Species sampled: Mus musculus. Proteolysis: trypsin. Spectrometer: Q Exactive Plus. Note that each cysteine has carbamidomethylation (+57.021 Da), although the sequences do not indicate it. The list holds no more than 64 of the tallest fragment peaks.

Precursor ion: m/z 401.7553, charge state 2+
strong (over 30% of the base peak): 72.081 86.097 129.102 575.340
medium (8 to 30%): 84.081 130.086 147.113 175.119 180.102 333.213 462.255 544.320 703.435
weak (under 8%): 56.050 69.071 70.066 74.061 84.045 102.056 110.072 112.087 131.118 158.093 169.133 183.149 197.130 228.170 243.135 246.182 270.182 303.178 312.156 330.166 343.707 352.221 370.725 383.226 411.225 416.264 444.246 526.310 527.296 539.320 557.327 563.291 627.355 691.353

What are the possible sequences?
VKIESVK (99%)

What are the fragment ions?
m/z 129.102: y1-H2O
m/z 86.097: L/I immonium
m/z 575.340: y5
m/z 72.081: V immonium
m/z 84.081: K-NH3 immonium
m/z 147.113: y1
m/z 333.213: y3
m/z 703.435: y6
m/z 462.255: y4
m/z 130.086: y1-NH3
m/z 352.221: y6^2
m/z 228.170: b2
m/z 343.707: y6-NH3^2
m/z 246.182: y2
m/z 557.327: b5
m/z 330.166: internal IES
m/z 84.045: E-H2O immonium
m/z 312.156: internal IES-H2O
m/z 243.135: internal IE
m/z 444.246: y4-H2O
m/z 102.056: E immonium
m/z 539.320: b5-H2O

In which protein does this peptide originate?
Microtubule-associated protein 2 (Map2, P20357), residues 1724 to 1730.

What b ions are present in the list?
b2 and b5.

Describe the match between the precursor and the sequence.
Calculated m/z: 401.7553; error: +0.1 ppm.

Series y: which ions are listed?
y1, y2, y3, y4, y5 and y6.